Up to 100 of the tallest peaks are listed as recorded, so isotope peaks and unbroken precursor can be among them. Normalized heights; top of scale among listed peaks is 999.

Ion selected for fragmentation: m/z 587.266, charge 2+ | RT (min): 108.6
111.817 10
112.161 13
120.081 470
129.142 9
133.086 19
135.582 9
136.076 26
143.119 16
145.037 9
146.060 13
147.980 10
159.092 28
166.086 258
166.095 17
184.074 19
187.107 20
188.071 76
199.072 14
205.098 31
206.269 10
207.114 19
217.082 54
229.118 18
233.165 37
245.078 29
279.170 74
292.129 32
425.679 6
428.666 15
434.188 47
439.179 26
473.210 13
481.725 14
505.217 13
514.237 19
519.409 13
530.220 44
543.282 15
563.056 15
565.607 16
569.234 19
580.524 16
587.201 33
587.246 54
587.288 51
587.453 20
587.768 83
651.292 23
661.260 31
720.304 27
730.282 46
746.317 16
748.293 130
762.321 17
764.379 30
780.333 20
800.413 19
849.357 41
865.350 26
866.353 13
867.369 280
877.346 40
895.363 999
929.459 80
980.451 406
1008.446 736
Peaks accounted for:
120.081 immonium F
166.086 y1+
217.082 a2+
245.078 b2+
279.170 y2+
439.179 b7-H2O++
530.220 b4+
661.260 b5+
720.304 a6+
730.282 b6-H2O+
748.293 b6+
800.413 y6+
867.369 a7+
877.346 b7-H2O+
895.363 b7+
929.459 y7+
980.451 a8+
1008.446 b8+
Best match: DEERMSFLF
Probability correct: 99%
Could also be: nothing close
Modified residues: none; Intensity explained: 77%; Backbone bonds with an ion: 7 of 8; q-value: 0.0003; Protein: Charged multivesicular body protein 7 (CHMP7, Q8WUX9); Taxon: Homo sapiens; Precursor neutral mass: 1172.517 Da

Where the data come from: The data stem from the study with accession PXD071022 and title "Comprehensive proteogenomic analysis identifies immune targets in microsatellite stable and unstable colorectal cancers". Sample source (organism): Homo sapiens. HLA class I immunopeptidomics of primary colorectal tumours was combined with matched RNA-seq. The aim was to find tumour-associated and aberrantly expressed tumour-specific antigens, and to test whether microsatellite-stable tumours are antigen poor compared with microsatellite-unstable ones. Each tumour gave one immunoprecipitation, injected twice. Measurement was carried out with no protease digestion. Instrument | Orbitrap Ascend.